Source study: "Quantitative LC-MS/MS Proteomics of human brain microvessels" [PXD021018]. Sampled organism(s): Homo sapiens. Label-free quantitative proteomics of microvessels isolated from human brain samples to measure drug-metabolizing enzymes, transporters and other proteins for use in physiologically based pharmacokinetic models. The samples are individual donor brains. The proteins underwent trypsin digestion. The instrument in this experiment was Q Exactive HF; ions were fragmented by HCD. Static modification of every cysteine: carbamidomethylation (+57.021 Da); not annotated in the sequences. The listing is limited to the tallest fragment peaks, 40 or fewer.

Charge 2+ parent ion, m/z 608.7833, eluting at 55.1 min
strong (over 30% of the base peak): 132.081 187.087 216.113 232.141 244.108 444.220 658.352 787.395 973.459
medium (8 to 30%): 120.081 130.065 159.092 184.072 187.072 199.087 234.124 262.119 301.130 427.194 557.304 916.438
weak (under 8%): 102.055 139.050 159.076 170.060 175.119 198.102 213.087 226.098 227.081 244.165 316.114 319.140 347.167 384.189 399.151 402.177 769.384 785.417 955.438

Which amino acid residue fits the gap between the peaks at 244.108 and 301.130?
Peak-to-peak difference 57.022; matches glycine (G), residue mass 57.021.

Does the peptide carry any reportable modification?
Nope.

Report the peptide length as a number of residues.
Residue count: 11.

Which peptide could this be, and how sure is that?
{"GWGEETLPDGR": 0.99}

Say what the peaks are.
* 232.141 = y2+
* 444.220 = y4+
* 973.459 = y9+
* 216.113 = a2+
* 244.108 = b2+
* 658.352 = y6+
* 787.395 = y7+
* 557.304 = y5+
* 159.092 = imm(W)
* 187.072 = int GE
* 427.194 = y4-NH3+
* 301.130 = b3+
* 916.438 = y8+
* 769.384 = y7-H2O+
* 159.076 = int GE-CO
* 175.119 = y1+
* 213.087 = int PD
* 316.114 = int GEE
* 347.167 = y3+
* 102.055 = imm(E)
* 226.098 = b2-H2O+

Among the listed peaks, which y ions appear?
y1, y2, y3, y4, y5, y6, y7, y8 and y9.

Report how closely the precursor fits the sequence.
Calculated m/z 608.7833 implies an error of 0.0 ppm.

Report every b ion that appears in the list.
b2 and b3.

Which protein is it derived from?
Tubulointerstitial nephritis antigen-like (TINAGL1, Q9GZM7), residues 406 to 416.